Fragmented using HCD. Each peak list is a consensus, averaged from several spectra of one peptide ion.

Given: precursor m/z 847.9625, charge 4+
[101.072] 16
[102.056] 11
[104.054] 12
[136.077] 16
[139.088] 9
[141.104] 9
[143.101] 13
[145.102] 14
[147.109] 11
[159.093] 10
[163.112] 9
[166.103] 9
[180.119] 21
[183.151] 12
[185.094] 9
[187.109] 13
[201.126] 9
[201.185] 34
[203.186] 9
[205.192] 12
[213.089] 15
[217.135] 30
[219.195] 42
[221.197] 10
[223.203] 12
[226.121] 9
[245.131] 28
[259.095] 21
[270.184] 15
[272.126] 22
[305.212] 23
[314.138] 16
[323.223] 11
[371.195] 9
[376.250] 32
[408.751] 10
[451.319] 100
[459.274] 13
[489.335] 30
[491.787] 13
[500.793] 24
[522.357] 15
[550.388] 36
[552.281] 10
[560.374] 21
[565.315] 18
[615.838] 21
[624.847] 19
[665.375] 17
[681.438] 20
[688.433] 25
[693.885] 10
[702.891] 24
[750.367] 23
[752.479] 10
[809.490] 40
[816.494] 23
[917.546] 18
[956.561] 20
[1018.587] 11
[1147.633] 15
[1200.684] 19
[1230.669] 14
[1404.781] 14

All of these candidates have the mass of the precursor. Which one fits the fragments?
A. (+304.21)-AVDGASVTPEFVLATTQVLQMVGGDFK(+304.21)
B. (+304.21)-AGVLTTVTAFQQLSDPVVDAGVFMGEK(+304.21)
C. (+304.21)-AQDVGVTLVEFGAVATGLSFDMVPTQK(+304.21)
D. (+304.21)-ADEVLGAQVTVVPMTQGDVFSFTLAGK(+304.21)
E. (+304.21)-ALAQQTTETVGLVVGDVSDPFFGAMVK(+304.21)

E fits best. The matched b and y ions number 3 for A, 2 for B, 2 for C, 2 for D and 16 for E.

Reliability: firm, 99%
Peak assignments: y1 (451.319); y2 (550.388); y3 (681.438); y4 (752.479); y5 (809.490); y6 (956.561); y8 (1200.684); b1 (376.250); b2 (489.335); b3 (560.374); b4 (688.433); b5 (816.494); b6 (917.546); b7 (1018.587); b8 (1147.633); b11 (1404.781); b9-H2O (1230.669); int VGL (270.184); int VGD (272.126); int VVGD (371.195); Q immonium (101.072); E immonium (102.056); M immonium (104.054); whole tag (305.212)